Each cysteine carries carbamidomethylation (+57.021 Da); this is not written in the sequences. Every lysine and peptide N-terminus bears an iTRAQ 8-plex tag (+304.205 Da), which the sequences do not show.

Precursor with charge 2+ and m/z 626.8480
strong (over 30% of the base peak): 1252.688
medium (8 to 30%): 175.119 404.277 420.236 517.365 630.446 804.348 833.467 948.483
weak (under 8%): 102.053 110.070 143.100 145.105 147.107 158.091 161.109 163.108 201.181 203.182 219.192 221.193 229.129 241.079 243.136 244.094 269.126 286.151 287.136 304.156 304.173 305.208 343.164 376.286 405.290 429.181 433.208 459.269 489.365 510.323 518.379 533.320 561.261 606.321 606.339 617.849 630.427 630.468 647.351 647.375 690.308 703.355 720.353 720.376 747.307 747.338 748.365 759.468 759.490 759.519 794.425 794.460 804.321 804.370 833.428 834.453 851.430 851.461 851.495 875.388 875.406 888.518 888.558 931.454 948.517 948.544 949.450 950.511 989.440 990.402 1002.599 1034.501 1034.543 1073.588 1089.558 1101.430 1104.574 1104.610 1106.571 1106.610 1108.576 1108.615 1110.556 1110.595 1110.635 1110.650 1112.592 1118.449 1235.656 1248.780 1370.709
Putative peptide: DINFGVGAR (confidence 99%)
Modified residues: only the fixed ones; Formula: C48[13C]7H89N16[15N]O16; Monoisotopic mass: 1251.6878 Da; Matched intensity: 15%; Bond coverage: 7 of 8; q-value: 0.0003; Neutral mass: 1251.681 Da
Fragment ions: 175.119: y1, 459.269: y5, 606.339: y6, 720.376: y7, 833.467: y8, 420.236: b1, 533.320: b2, 647.375: b3, 794.425: b4, 851.461: b5, 950.511: b6, 158.091: y1-NH3, 229.129: y2-NH3, 286.151: y3-NH3, 703.355: y7-NH3, 617.849: prec-H2O++
Probable co-eluting peptide: VLLEENAGGEQEER/3 at m/z 626.32, with 517.365: b2, 561.261: y4, 630.446: b3, 690.308: y5, 759.490: b4, 804.348: y7, 875.388: y8

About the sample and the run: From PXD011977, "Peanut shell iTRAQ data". This sample is of Arachis hypogaea origin. Proteins were subjected to digestion with trypsin. MS instrument: TripleTOF 5600.